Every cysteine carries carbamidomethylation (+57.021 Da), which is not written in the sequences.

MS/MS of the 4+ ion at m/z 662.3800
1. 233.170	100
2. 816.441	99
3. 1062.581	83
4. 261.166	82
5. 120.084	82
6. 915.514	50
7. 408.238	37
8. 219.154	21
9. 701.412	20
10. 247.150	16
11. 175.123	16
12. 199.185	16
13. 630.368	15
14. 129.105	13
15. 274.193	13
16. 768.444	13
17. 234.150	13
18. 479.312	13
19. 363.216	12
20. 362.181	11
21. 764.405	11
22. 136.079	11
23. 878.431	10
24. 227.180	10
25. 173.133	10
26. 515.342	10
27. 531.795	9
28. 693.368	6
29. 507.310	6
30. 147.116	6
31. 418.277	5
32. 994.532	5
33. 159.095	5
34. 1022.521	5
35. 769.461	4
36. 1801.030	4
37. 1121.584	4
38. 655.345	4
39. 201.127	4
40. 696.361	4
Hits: {"FLDVLFPLAVDKIIFVDADQIVR": "60%", "something unlisted": "40%"}
Measured neutral mass: 2645.491 Da
Annotation:
1. 233.170	100 = unassigned
2. 816.441	99 = unassigned
3. 1062.581	83 = unassigned
4. 261.166	82 = unassigned
5. 120.084	82 = unassigned
6. 915.514	50 = unassigned
7. 408.238	37 = unassigned
8. 219.154	21 = unassigned
9. 701.412	20 = unassigned
10. 247.150	16 = unassigned
11. 175.123	16 = unassigned
12. 199.185	16 = unassigned
13. 630.368	15 = y5
14. 129.105	13 = unassigned
15. 274.193	13 = unassigned
16. 768.444	13 = unassigned
17. 234.150	13 = unassigned
18. 479.312	13 = unassigned
19. 363.216	12 = unassigned
20. 362.181	11 = unassigned
21. 764.405	11 = unassigned
22. 136.079	11 = unassigned
23. 878.431	10 = unassigned
24. 227.180	10 = unassigned
25. 173.133	10 = unassigned
26. 515.342	10 = unassigned
27. 531.795	9 = unassigned
28. 693.368	6 = unassigned
29. 507.310	6 = unassigned
30. 147.116	6 = unassigned
31. 418.277	5 = unassigned
32. 994.532	5 = unassigned
33. 159.095	5 = unassigned
34. 1022.521	5 = unassigned
35. 769.461	4 = unassigned
36. 1801.030	4 = unassigned
37. 1121.584	4 = unassigned
38. 655.345	4 = unassigned
39. 201.127	4 = unassigned
40. 696.361	4 = unassigned

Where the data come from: The analysed material came from Homo sapiens. Fragmentation was carried out by HCD.